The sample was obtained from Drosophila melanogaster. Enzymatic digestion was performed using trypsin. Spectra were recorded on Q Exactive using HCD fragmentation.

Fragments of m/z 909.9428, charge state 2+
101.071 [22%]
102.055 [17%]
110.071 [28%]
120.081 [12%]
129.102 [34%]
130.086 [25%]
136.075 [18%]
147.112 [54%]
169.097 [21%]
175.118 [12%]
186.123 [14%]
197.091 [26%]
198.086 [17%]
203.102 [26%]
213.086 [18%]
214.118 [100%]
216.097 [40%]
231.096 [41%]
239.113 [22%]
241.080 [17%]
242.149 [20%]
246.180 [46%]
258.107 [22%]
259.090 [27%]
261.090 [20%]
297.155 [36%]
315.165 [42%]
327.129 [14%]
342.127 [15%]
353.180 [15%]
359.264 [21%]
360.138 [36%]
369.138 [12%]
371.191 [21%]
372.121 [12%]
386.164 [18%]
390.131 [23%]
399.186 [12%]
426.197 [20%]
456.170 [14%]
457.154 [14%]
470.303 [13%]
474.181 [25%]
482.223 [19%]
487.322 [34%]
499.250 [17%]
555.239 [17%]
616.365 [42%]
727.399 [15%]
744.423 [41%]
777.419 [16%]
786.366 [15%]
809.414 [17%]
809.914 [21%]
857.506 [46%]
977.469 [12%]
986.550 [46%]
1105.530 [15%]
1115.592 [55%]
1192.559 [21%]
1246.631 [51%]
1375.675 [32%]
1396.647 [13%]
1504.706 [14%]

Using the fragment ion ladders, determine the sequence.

For precursor m/z 909.9428 and charge 2+: neutral mass 1817.871 Da.

In the y series, reading runs from the C-terminus and begins at water plus a proton (19.018):
y1 147.112: +128.094 = K
y2 246.180: +99.068 = V
y3 359.264: +113.084 = L/I
y4 487.322: +128.058 = Q
y5 616.365: +129.043 = E
y6 744.423: +128.058 = Q
y7 857.506: +113.083 = L/I
y8 986.550: +129.044 = E
y9 1115.592: +129.042 = E
y10 1246.631: +131.039 = M
y11 1375.675: +129.044 = E
y12 1504.706: +129.031 = E
Interval from the last y ion to the full peptide (MH+): 314.17 = a gap that may be K + W (this step gives no order)

Start at 1.007 (a proton) and follow the b series from the N-terminus:
b2 214.118: +213.111 = a gap that may be G + R, or N + V (this step gives no order)
b3 315.165: +101.047 = T

These singly charged ions give only part of the sequence: [213.111 Da]TEEMEELQEQLVK. Leu and Ile weigh the same, so both are written L.

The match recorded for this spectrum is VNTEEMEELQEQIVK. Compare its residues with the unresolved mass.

213.111 Da is VN, whose residues add up to 213.111.
The whole peptide comes to 1817.872 Da, against 1817.871 measured.

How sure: confident
Matched peaks: 214.118 b2, 1115.592 y9, 147.112 y1, 1246.631 y10, 986.550 y8, 857.506 y7, 246.180 y2, 315.165 b3, 616.365 y5, 744.423 y6, 231.096 internal TE, 216.097 internal NT, 297.155 b3-H2O, 360.138 internal TEE, 129.102 y1-H2O, 487.322 y4, 1375.675 y11, 259.090 internal EE, 203.102 internal TE-CO, 197.091 b2-NH3, 130.086 y1-NH3, 474.181 internal NTEE, 390.131 internal EEM, 258.107 internal QE, 101.071 imm(Q), 359.264 y3, 371.191 internal ELQ, 261.090 internal EM, 426.197 b4-H2O, 242.149 internal LQ, 386.164 internal QEQ, 213.086 internal TE-H2O, 102.055 imm(E), 198.086 internal NT-H2O, 499.250 internal LQEQ, 555.239 b5-H2O, 241.080 internal EE-H2O, 353.180 internal ELQ-H2O, 342.127 internal TEE-H2O, 727.399 y6-NH3, 186.123 a2, 1504.706 y12, 372.121 internal EEM-H2O